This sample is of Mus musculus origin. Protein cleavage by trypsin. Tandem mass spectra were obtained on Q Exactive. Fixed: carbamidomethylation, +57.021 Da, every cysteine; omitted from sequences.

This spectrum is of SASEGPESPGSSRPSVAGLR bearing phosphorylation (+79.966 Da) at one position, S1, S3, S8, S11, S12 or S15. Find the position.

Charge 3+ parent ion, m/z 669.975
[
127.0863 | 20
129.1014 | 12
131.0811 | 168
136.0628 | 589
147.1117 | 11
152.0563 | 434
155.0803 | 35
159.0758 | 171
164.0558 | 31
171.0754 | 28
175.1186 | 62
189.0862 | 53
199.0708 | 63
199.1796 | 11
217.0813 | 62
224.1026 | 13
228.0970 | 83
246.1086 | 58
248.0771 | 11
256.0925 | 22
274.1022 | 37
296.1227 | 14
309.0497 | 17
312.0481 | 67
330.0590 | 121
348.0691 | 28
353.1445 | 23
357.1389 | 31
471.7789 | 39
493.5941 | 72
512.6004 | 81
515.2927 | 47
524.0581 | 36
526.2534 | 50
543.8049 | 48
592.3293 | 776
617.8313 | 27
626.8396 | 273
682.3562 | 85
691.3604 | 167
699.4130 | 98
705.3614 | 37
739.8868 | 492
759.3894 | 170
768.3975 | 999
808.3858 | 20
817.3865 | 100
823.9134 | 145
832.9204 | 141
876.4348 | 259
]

Placement on S8 fits y10^2+ at 515.2927, y11^2+ at 543.8049 and y12^2+ at 592.3293; placement on S11 does not. Putting the modification on S8 matches y10^2+ at 515.2927, y11^2+ at 543.8049 and y12^2+ at 592.3293; putting it on S12 does not. The site that agrees with b3 at 246.1086 and y16^2+ at 817.3865 is S8 and not S3. So it is S8: SASEGPES(ph)PGSSRPSVAGLR.

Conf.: confident, 99%
Identified fragments:
- 127.0863: GP-CO internal
- 131.0811: a2
- 155.0803: GP internal
- 159.0758: b2
- 175.1186: y1
- 189.0862: SE-CO internal
- 199.0708: SE-H2O internal
- 217.0813: SE internal
- 228.0970: b3-H2O
- 246.1086: b3
- 256.0925: SEG-H2O internal
- 274.1022: SEG internal
- 357.1389: b4-H2O
- 471.7789: y9^2+
- 515.2927: y10^2+
- 543.8049: y11^2+
- 592.3293: y12^2+
- 626.8396: y13-H3PO4^2+
- 691.3604: y14-H3PO4^2+
- 699.4130: y7
- 739.8868: y15-H3PO4^2+
- 768.3975: y16-H3PO4^2+
- 808.3858: y16-H2O^2+
- 817.3865: y16^2+
- 832.9204: y17-H3PO4^2+
- 876.4348: y18-H3PO4^2+